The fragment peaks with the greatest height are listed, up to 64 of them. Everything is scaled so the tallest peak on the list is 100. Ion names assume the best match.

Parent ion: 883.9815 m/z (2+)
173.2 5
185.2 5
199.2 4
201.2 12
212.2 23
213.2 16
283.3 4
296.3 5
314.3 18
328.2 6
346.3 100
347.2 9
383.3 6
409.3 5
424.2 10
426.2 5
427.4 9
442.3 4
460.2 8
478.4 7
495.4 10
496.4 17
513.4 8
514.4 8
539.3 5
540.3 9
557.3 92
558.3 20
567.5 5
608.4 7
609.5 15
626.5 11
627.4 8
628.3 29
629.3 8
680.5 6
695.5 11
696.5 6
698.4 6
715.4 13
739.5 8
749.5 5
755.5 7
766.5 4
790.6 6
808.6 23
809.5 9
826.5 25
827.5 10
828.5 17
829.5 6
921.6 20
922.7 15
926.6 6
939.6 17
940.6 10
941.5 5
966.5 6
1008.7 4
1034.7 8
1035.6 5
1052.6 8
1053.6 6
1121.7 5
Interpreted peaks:
346.3 y3
557.3 y5
628.3 y6
826.5 b8
808.6 b8-18
558.3 y5 isotope
921.6 b9-18
314.3 b3
496.4 b5-18
828.5 y8
939.6 b9
609.5 b6-18
715.4 y7
201.2 b2
827.5 b8 isotope
940.6 b9 isotope
540.3 y5-17
427.4 b4
1034.7 b10-18
629.3 y6 isotope
1052.6 b10
514.4 b5
460.2 y4
755.5 b7
328.2 y3-18
1053.6 b10 isotope
698.4 y7-17
829.5 y8 isotope
173.2 a2
296.3 b3-18
539.3 y5-18
409.3 b4-18
442.3 y4-18
Rank 1: TVLLSIQALLSAPNPDD (very high)
Modified residues: none
Precursor mass error: +1.3 ppm
Share of listed intensity explained: 70%
From protein: Ubiquitin-conjugating enzyme E2 N (UBE2N, P61088)
Species: Homo sapiens
Precursor neutral mass: 1765.948 Da
Order taken from the database: T1-V2, I6-Q7, P15-D17

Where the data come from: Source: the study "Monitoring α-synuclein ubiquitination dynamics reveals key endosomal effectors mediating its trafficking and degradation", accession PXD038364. The sample was taken from Homo sapiens. Conditions of this sample: method: HCD, ion trap MS2, MaxQuant peak list partition of pooled runs; content: spectra pooled from all runs. Proteins were digested with trypsin. Fragment m/z values are accurate only to about 0.5.